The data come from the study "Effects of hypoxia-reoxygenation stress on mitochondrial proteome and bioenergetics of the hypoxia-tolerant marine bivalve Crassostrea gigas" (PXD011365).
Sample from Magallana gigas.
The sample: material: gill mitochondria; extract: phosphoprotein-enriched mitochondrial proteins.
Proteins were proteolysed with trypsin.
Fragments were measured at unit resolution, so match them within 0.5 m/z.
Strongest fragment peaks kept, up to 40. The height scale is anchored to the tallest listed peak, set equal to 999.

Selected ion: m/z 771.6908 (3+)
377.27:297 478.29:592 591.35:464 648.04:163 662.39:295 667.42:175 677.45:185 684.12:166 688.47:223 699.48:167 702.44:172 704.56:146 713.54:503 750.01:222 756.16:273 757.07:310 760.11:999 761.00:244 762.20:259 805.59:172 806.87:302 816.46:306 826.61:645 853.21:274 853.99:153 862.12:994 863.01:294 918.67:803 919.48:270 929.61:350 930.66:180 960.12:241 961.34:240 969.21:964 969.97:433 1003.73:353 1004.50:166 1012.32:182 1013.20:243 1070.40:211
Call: NLSMKDDDETEM(+15.99)IIALTSDR [probable, 85%]
Modified residues: oxidation on M12 | Chemical formula: C93H157N25O39S2 | Calculated monoisotopic mass: 2312.0512 Da | Mass error: -0.3 ppm | Share of listed intensity explained: 48% | Cleavages seen: 6 of 19 | Order not shown by the fragments: N1-M12, S18-D19
Peak annotations:
377.27 297 y(3)
478.29 592 y(4)
591.35 464 y(5)
648.04 163 ?
662.39 295 y(6)
667.42 175 ?
677.45 185 ?
684.12 166 ?
688.47 223 ?
699.48 167 ?
702.44 172 ?
704.56 146 b(12)-H2O++
713.54 503 b(12)++
750.01 222 ?
756.16 273 ?
757.07 310 ?
760.11 999 ?
761.00 244 ?
762.20 259 ?
805.59 172 ?
806.87 302 ?
816.46 306 ?
826.61 645 b(14)++
853.21 274 ?
853.99 153 ?
862.12 994 b(15)++
863.01 294 ?
918.67 803 b(16)++
919.48 270 ?
929.61 350 ?
930.66 180 ?
960.12 241 b(17)-H2O++
961.34 240 ?
969.21 964 b(17)++
969.97 433 ?
1003.73 353 b(18)-H2O++
1004.50 166 ?
1012.32 182 ?
1013.20 243 ?
1070.40 211 b(19)++